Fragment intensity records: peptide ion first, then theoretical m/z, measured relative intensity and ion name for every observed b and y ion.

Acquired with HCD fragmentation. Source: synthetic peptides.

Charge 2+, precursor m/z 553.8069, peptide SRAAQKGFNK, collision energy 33
147.1128   100 (y1)
261.1557   77 (y2)
514.2732   57 (b5)
846.4581   55 (b8)
960.5010   52 (b9)
863.4734   48 (y8)
642.3682   48 (b6)

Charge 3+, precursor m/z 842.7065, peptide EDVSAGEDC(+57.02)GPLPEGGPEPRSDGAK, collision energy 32
648.8126   100 (y13²⁺)
1296.6179   95 (y13)
245.0768   78 (b2)
1012.9525   52 (y20²⁺)
275.1714   47 (y3)
1070.5225   35 (y11)
919.9205   30 (y18²⁺)
730.3842   29 (y7)
862.4070   28 (y17²⁺)
1091.9871   28 (y22²⁺)
782.3917   27 (y16²⁺)
1048.4711   23 (y21²⁺)
753.8810   22 (y15²⁺)
535.7649   19 (y11²⁺)
344.1452   17 (b3)
147.1128   12 (y1)
365.6957   11 (y7²⁺)
956.4796   10 (y9)
390.1983   10 (y4)
1199.5651   9 (y12)
984.4418   9 (y19²⁺)
1141.5214   7 (y23²⁺)
507.2542   7 (y10²⁺)

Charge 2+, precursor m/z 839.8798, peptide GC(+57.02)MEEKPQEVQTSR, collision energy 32
944.4796   100 (y8)
218.0594   25 (b2)
1072.5746   13 (y9)
478.1425   9 (b4)
349.0999   8 (b3)
1201.6172   7 (y10)
590.3256   7 (y5)
536.7909   6 (y9²⁺)
491.2572   5 (y4)
1330.6598   5 (y11)
731.3538   5 (y12²⁺)
719.3682   4 (y6)
175.1190   4 (y1)
607.1851   4 (b5)
847.4268   4 (y7)
363.1987   4 (y3)
472.7434   3 (y8²⁺)
601.3122   2 (y10²⁺)
1461.7002   2 (y12)
262.1510   1 (y2)
735.2800   1 (b6)

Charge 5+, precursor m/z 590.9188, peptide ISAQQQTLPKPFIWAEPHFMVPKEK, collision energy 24
694.3729   100 (y17³⁺)
656.8395   79 (y11²⁺)
556.7997   77 (y9²⁺)
749.8792   61 (y12²⁺)
765.7501   58 (y19³⁺)
928.4818   36 (y15²⁺)
201.1234   31 (b2)
500.2552   25 (y12³⁺)
732.0676   24 (y18³⁺)
501.3031   24 (y4)
808.4363   24 (y20³⁺)
757.3839   20 (b7)
439.7439   20 (y7²⁺)
670.3721   19 (b12²⁺)
528.2776   18 (b5)
400.2191   17 (b4)
656.3362   13 (b6)
870.4680   11 (b8)
731.4120   10 (y6)
621.3210   10 (y10²⁺)
619.3237   9 (y15³⁺)
806.4213   8 (y13²⁺)
878.4804   8 (y7)
147.1128   7 (y1)
508.2733   7 (y8²⁺)
726.9141   7 (b13²⁺)
371.5356   7 (y9³⁺)
851.1225   6 (y21³⁺)
1112.5922   5 (y9)
1041.0557   5 (y17²⁺)
600.3715   4 (y5)
251.1552   4 (y4²⁺)
272.1605   4 (b3)
537.9499   4 (y13³⁺)

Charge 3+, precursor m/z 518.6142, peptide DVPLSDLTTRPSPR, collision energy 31
670.3701   100 (y12²⁺)
565.3016   83 (y10²⁺)
621.8437   49 (y11²⁺)
464.2722   14 (y8²⁺)
215.1026   7 (b2)
521.7856   5 (y9²⁺)
456.2565   3 (y4)
175.1190   1 (y1)
407.7301   1 (y7²⁺)
312.1554   1 (b3)
272.1717   1 (y2)
357.2063   1 (y6²⁺)
359.2037   1 (y3)
814.4530   1 (y7)
306.6824   1 (y5²⁺)
425.2395   1 (b4)

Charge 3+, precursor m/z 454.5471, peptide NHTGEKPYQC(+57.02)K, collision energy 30
695.3181   100 (y5)
348.1627   89 (y5²⁺)
252.1091   85 (b2)
555.7661   56 (y9²⁺)
307.1435   49 (y2)
598.2654   44 (y4)
539.2208   23 (b5)
505.2422   19 (y8²⁺)
147.1128   19 (y1)
435.2020   14 (y3)
412.2102   13 (y6²⁺)
353.1568   13 (b3)

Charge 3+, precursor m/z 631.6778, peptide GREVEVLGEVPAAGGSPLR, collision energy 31
825.4577   100 (y9)
969.5000   62 (b9)
413.2325   54 (y9²⁺)
657.3679   30 (y7)
1068.5684   29 (b10)
586.3307   25 (y6)
728.4050   19 (y8)
670.3519   12 (b6)
840.4518   12 (y17²⁺)
840.4574   12 (b8)
783.4359   12 (b7)
529.3093   5 (y5)
485.2536   5 (b9²⁺)
571.2834   4 (b5)
420.7323   3 (b8²⁺)
924.5261   3 (y10)
462.7667   3 (y10²⁺)
175.1190   3 (y1)
385.2558   2 (y3)
1110.5902   2 (y12)
392.2216   2 (b7²⁺)
472.2878   1 (y4)
335.6796   1 (b6²⁺)
534.7878   1 (b10²⁺)
442.2408   1 (b4)
583.3142   1 (b11²⁺)
1053.5687   1 (y11)
329.1876   1 (y7²⁺)
343.1725   1 (b3)
654.3513   1 (b13²⁺)
288.2030   1 (y2)

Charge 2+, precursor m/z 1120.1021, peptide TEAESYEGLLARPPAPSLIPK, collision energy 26
244.1656   100 (y2)
1996.0386   42 (b19)
1320.6431   39 (b12)
919.5612   30 (y9)
1146.6993   18 (y11)
1259.7834   17 (y12)
998.5229   17 (b19²⁺)
1005.0569   15 (y19²⁺)
1429.8889   14 (y14)
905.0171   13 (y17²⁺)
941.9809   13 (b18²⁺)
980.4207   12 (b9)
357.2496   9 (y3)
1585.7856   9 (b15)
1093.5048   8 (b10)
654.4185   8 (y6)
810.3152   7 (b7)
1164.5419   7 (b11)
1558.9315   7 (y15)
1882.9545   6 (b18)
681.2726   5 (b6)
969.5384   4 (y18²⁺)
302.1347   4 (b3)
861.5011   3 (y16²⁺)
231.0975   3 (b2)
867.3367   3 (b8)
431.1772   3 (b4)
1372.8674   3 (y13)
885.4388   2 (b17²⁺)
793.3965   2 (b15²⁺)
715.4481   2 (y14²⁺)
470.3337   2 (y4)
147.1128   2 (y1)

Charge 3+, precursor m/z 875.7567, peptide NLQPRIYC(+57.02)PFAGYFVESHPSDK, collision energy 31
1045.4949   100 (y9)
1045.5248   100 (b8)
446.2245   55 (y4)
1265.5797   47 (y11)
898.4265   32 (y8)
799.3581   31 (y7)
1336.6168   29 (y12)
670.3155   24 (y6)
1417.7045   22 (b12)
523.2660   13 (b8²⁺)
147.1128   13 (y1)
1208.5582   13 (y10)
885.4941   12 (b7)
228.1343   12 (b2)
1135.5386   11 (y19²⁺)
356.1928   11 (b3)
709.3559   11 (b12²⁺)
1580.7380   9 (y14)
645.3266   9 (b10²⁺)
1289.6460   9 (b10)
790.8726   8 (y14²⁺)
583.2834   8 (y5)
571.7924   8 (b9²⁺)

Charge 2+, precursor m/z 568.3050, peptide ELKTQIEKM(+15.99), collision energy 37
166.0532   100 (y1)
294.1482   20 (y2)
600.3351   14 (b5)
765.3811   12 (y6)
423.1908   11 (y3)
536.2748   10 (y4)
842.4618   8 (b7)
713.4192   7 (b6)
447.2417   4 (y7²⁺)
893.4761   4 (y7)
243.1339   3 (b2)
472.2766   3 (b4)
371.2289   3 (b3)

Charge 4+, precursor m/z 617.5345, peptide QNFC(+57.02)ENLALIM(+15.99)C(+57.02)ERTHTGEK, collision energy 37
689.3161   100 (y11²⁺)
147.1128   97 (y1)
781.3767   93 (y13²⁺)
745.8582   74 (y12²⁺)
793.2933   66 (b6)
390.1772   65 (b3)
434.2245   65 (y4)
632.7741   64 (y10²⁺)
333.1768   62 (y3)
243.1088   45 (b2)
550.2078   41 (b4)
672.3311   37 (y6)
828.4323   27 (y7)
559.2564   26 (y9²⁺)
1117.5055   24 (y9)
1264.5409   22 (y10)
679.2504   19 (b5)
276.1554   17 (y2)

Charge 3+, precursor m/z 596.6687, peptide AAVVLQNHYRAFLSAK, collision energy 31
724.3939   100 (y12²⁺)
773.9281   85 (y13²⁺)
823.4623   38 (y14²⁺)
242.1499   34 (b3)
667.8518   31 (y11²⁺)
143.0815   17 (b2)
603.8226   13 (y10²⁺)
305.1819   11 (y3)
147.1128   9 (y1)
341.2183   8 (b4)
218.1499   6 (y2)
858.9808   5 (y15²⁺)
955.5359   5 (y8)
546.8011   5 (y9²⁺)
418.2660   4 (y4)
1092.5948   4 (y9)
478.2716   3 (y8²⁺)
1206.6378   3 (y10)
792.4727   3 (y7)
636.3715   2 (y6)
742.4120   2 (b13²⁺)